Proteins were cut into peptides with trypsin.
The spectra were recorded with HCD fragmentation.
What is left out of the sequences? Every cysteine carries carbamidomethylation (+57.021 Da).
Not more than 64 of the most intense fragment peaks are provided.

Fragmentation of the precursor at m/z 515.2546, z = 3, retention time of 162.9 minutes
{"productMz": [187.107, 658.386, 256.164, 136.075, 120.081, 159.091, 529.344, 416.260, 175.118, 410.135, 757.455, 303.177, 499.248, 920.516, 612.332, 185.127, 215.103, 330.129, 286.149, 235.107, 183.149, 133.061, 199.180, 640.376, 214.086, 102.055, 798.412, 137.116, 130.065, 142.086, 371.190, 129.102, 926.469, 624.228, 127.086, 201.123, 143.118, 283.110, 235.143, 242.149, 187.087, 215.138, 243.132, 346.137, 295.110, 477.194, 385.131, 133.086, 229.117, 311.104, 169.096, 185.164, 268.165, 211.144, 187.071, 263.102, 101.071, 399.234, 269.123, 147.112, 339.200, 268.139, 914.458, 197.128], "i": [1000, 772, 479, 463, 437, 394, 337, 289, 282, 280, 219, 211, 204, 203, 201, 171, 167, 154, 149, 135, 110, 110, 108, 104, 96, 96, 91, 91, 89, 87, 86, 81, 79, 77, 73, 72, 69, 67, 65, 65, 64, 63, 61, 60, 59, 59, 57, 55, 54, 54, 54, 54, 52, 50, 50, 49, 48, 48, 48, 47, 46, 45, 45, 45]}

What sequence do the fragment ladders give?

From precursor m/z 515.2546 and charge 3+, the neutral mass comes to 1542.742 Da.

y ions read from the C-terminal end; the starting point is water plus a proton (19.018):
y1 175.118: +156.100 = R
y2 303.177: +128.059 = Q
y3 416.260: +113.083 = L/I
y4 529.344: +113.084 = L/I
y5 658.386: +129.042 = E
y6 757.455: +99.069 = V
y7 920.516: +163.061 = Y
From the final y ion to the whole peptide (MH+): 623.23 = unidentified residues

b ions, from the N-terminus, starting at a proton (1.007):
b2 215.103: +214.096 = tentatively D + V, order unknown
b3 330.129: +115.026 = D
b4 477.194: +147.065 = F
b5 624.228: +147.034 = M(+15.99)

What the steps support is [gap 214.096]DFM(+15.99)YVELLQR; they leave the rest open. I and L are not distinguished.

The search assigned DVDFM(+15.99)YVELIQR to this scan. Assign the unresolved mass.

The gap of 214.096 is DV, calculated 214.095.
Whole peptide: calculated 1542.739 Da, measured 1542.742.

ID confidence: 99%
Interpreted peaks:
ion	m/z
Q immonium	101.07
E immonium	102.06
F immonium	120.08
Y immonium	136.08
y1	175.12
a2	187.11
VE-CO internal	201.12
b2	215.10
EL-CO internal	215.14
VE internal	229.12
DF-CO internal	235.11
IQ internal	242.15
EL internal	243.13
DF internal	263.10
M(+15.99)Y-CO internal	283.11
y2-NH3	286.15
FM(+15.99) internal	295.11
y2	303.18
M(+15.99)Y internal	311.10
b3	330.13
y3-NH3	399.23
DFM(+15.99) internal	410.14
y3	416.26
b4	477.19
y4	529.34
b5	624.23
y5-H2O	640.38
y5	658.39
y6	757.46
y7	920.52